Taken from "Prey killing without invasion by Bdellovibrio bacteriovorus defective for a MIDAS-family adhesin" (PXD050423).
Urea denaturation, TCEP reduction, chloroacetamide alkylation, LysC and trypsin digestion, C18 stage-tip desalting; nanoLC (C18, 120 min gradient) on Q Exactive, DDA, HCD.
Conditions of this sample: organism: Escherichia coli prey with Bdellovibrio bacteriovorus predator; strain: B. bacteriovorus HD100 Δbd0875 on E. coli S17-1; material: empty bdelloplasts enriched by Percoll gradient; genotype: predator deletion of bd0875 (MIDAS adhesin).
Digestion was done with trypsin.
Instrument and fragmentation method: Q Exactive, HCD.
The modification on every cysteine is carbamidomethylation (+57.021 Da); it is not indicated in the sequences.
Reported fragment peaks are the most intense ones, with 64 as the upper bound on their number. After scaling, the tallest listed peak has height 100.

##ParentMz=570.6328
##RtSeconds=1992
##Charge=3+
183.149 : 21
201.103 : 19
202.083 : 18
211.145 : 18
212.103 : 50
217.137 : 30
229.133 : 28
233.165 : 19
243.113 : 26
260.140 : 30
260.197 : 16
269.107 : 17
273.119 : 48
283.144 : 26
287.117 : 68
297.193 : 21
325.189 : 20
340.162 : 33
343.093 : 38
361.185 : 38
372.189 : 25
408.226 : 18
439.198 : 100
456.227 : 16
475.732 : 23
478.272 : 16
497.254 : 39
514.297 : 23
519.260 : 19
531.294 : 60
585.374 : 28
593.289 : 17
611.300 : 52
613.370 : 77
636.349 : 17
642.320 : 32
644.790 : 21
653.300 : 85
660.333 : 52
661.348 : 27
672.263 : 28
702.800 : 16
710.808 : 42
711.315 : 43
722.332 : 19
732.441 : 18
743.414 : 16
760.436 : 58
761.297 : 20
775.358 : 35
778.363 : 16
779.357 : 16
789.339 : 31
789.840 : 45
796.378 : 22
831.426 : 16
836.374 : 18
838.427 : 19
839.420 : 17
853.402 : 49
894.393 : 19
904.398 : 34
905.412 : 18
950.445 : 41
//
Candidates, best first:
1. KLNSAVFPGGQGGPLMH 99%
Elemental formula: C76H120N22O21S; Calculated monoisotopic mass: 1708.8719 Da; Precursor error: +2.7 ppm; Cleavages seen: 8 of 16; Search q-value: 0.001
Peaks accounted for:
| m/z | ion |
|---|---|
| 212.103 | PGG internal |
| 269.107 | y2-18 |
| 273.119 | NSA internal |
| 287.117 | y2 |
| 325.189 | GGPL internal |
| 340.162 | PGGQ internal |
| 372.189 | NSAV internal |
| 475.732 | y10^2 |
| 497.254 | y4 |
| 514.297 | b5 |
| 585.374 | a6 |
| 611.300 | y6 |
| 613.370 | b6 |
| 722.332 | y7-17 |
| 732.441 | a7 |
| 743.414 | b7-17 |
| 760.436 | b7 |
| 779.357 | y8-17 |
| 796.378 | y8 |
| 836.374 | y9-17 |
| 853.402 | y9 |
| 950.445 | y10 |